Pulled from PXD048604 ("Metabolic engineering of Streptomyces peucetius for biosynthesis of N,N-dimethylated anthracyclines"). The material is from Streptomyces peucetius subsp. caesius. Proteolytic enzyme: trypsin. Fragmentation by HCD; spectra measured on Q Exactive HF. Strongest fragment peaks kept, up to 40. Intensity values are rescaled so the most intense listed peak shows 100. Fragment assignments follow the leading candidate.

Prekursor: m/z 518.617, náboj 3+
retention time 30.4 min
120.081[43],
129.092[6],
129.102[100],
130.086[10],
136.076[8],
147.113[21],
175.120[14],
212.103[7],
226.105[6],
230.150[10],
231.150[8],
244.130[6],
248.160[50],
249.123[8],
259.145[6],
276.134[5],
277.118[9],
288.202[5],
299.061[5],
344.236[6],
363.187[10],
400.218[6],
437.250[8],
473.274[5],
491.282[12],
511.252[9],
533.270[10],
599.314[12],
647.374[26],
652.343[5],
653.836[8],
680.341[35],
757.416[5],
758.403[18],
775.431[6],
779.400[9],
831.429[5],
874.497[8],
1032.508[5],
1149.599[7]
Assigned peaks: 147.11 is y_1 +K, 248.16 is y_2 +T, 363.19 is y_3 +D, 491.28 is y_4 +K, 647.37 is y_6 +GV, 775.43 is y_7 +Q, 874.50 is y_8 +V, 533.27 is b_5, 680.34 is b_6 +F, 129.10 is y_1-H2O, 130.09 is y_1-NH3, 230.15 is y_2-H2O, 473.27 is y_4-H2O, 757.42 is y_7-H2O, 758.40 is y_7-NH3, 259.15 is b_2-NH3, 652.34 is a_6, 244.13 is int(KD), 249.12 is int(FE-CO), 276.13 is int(AGF), 277.12 is int(FE), 400.22 is int(GVKD), 120.08 is Imm-F
Leading candidate: KFEAGFVQGVKDTK
Reliability: 99%
Alternative assignments: none
Chemical formula: C71H112N18O21; Intensity explained: 76%; From protein: BMP family ABC transporter substrate-binding protein (OGH68_22815, A0ABY6IAH3); Residues: 180-193; Protein's organism: Streptomyces peucetius; Observed mass: 1552.829 Da